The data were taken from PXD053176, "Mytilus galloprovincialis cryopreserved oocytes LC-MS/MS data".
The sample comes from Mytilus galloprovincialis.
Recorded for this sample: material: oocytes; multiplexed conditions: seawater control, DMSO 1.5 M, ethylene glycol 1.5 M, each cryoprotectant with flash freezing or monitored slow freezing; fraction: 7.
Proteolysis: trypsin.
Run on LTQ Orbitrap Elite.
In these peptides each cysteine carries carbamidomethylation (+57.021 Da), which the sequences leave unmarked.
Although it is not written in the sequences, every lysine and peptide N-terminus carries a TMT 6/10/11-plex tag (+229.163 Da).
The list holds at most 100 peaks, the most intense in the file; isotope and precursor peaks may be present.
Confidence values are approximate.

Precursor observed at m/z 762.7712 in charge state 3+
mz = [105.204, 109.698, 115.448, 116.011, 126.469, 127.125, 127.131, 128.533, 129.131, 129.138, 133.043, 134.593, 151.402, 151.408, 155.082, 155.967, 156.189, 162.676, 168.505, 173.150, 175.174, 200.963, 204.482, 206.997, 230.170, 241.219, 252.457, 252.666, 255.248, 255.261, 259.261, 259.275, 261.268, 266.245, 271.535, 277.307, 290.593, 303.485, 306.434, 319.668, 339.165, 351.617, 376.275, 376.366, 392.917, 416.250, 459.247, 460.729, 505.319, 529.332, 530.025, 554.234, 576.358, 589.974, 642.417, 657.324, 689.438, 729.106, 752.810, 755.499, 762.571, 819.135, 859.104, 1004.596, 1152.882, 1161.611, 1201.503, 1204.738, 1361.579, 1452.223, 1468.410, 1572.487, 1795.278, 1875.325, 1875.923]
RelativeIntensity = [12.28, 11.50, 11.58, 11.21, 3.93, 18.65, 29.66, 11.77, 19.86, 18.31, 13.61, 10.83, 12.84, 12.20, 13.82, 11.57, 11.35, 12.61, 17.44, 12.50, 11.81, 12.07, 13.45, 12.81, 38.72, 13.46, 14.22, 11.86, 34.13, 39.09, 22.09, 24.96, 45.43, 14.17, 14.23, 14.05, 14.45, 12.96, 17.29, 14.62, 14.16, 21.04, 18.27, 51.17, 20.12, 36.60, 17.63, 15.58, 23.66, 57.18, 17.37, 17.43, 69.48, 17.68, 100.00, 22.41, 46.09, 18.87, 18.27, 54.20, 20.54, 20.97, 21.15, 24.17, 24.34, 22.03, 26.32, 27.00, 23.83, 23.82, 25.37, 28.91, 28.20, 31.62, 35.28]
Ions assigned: 376.275: y1, 505.319: y2, 576.358: y3, 689.438: y4, 416.250: b1, 529.332: b2, 642.417: b3, 755.499: b4, 133.043: imm(C(cam)), 230.170: tag ion, 127.125: reporter, 127.131: reporter, 129.131: reporter, 129.138: reporter
First choice: WLLLCNPGLSDVIAEK
How sure: 99%
Mods: only the fixed ones
Monoisotopic mass: 2285.2859 Da
Share of listed intensity explained: 32%
Bonds covered: 8 of 15
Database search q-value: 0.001
Protein match: Alpha-1,4 glucan phosphorylase (MGAL_10B047227, A0A8B6CW94)
Taxon: Mytilus galloprovincialis
Precursor neutral mass: 2285.292 Da